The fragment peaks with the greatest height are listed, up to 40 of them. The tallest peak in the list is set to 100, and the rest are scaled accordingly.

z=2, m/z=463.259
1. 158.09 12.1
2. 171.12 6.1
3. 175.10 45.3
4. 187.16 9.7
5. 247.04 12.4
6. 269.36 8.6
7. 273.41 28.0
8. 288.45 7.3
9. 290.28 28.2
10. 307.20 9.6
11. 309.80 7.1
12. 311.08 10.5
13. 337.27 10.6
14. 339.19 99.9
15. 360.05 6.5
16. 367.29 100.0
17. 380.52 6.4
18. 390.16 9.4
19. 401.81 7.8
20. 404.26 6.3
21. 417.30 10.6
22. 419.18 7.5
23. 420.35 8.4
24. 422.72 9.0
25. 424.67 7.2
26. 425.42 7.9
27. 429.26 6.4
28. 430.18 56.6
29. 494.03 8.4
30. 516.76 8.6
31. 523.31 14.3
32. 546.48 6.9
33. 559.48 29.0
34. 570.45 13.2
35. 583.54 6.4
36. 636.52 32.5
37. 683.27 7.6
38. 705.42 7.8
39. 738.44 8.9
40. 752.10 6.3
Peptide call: [Gln->pyro-Glu]-QGVVVGLDR, probability 85%
Elemental formula: C40H68N12O13; Theoretical neutral mass: 924.5029 Da; Intensity explained: 36%; Backbone bonds with an ion: 4 of 8; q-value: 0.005; Precursor neutral mass: 924.503 Da
Peaks accounted for: y1 (175.10); y2 (290.28); b4 (367.29); b6 (523.31); y5 (559.48); b7 (636.52)

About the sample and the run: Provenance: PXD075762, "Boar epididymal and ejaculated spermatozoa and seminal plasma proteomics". The sample is from Sus scrofa domesticus. The sample: strain: Pietrain; material: epididymal spermatozoa; health: mature fertile; fraction: gel band 14; extract: SDS extraction, SDS-PAGE in-gel tryptic digest. The digestion used trypsin. Note that the data were acquired on LTQ Orbitrap Velos with CID fragmentation. Low-resolution MS/MS; allow 0.5 m/z on fragment masses.